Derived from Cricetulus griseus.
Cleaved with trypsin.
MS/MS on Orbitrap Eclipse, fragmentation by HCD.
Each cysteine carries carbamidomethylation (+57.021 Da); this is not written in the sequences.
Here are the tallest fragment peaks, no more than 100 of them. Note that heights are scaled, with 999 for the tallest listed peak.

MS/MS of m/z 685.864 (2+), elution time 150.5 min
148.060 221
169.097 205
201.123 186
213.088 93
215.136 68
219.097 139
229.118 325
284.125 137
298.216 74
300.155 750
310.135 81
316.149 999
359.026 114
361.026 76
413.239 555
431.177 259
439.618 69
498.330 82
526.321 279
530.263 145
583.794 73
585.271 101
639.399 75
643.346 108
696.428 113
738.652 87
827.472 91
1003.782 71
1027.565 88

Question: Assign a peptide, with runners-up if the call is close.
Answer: DLAILLGMLDPAE - 0.99

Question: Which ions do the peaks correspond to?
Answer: y1 (148.060); internal PA (169.097); a2 (201.123); internal DP (213.088); y2 (219.097); b2 (229.118); internal DPA (284.125); b3 (300.155); y3 (316.149); b4 (413.239); y4 (431.177); a5 (498.330); b5 (526.321); b7 (696.428); b8 (827.472)

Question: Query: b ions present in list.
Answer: b2, b3, b4, b5, b7 and b8.